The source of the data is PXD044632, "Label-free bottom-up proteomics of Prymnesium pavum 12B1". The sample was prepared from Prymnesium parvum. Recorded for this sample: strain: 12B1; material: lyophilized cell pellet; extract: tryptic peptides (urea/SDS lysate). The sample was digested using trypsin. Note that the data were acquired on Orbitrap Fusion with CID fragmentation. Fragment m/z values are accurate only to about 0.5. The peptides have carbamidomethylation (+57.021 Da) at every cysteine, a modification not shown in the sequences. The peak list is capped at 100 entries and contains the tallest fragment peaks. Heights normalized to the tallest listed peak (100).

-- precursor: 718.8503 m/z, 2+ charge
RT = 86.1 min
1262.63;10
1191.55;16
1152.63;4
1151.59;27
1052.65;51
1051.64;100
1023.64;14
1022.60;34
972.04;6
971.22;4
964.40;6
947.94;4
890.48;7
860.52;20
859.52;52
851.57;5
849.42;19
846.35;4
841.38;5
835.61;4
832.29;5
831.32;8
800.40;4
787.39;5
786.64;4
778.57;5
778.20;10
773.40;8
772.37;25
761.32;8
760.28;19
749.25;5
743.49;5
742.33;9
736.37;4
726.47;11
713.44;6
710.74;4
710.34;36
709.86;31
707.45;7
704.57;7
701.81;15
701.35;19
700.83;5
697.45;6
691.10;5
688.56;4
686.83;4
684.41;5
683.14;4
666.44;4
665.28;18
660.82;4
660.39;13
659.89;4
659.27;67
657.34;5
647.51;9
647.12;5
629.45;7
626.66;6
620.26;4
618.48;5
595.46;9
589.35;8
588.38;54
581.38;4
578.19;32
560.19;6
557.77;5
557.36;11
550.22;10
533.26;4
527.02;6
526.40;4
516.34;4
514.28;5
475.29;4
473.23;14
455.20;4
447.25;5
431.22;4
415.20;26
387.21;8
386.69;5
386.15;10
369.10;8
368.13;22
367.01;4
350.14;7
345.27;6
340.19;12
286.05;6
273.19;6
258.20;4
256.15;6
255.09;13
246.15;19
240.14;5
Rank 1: N(+0.98)GIEYSIADQVAR 98%
Modifications: deamidation on N1
Chemical formula: C61H97N17O23
Theoretical neutral mass: 1435.6943 Da
Mass error: -5.8 ppm
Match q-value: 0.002
From protein: Protochlorophyllide reductase (AB1Y20_011385, A0AB34IQG2)
Order not fixed by the main ion series: N1-I3
Explained peaks: 246.15 [y2], 345.27 [y3], 473.23 [y4], 588.38 [y5], 659.27 [y6], 772.37 [y7], 859.52 [y8], 1022.60 [y9], 1151.59 [y10], 286.05 [b3], 415.20 [b4], 578.19 [b5], 665.28 [b6], 778.20 [b7], 849.42 [b8], 964.40 [b9], 1191.55 [b11], 1262.63 [b12], 841.38 [y8-H2O], 560.19 [b5-H2O], 760.28 [b7-H2O], 831.32 [b8-H2O], 258.20 [a3], 550.22 [a5], 710.34 [p-H2O++], 589.35 [y5 13C], 666.44 [b6 13C], 773.40 [y7 13C], 860.52 [y8 13C], 1023.64 [y9 13C], 1152.63 [y10 13C]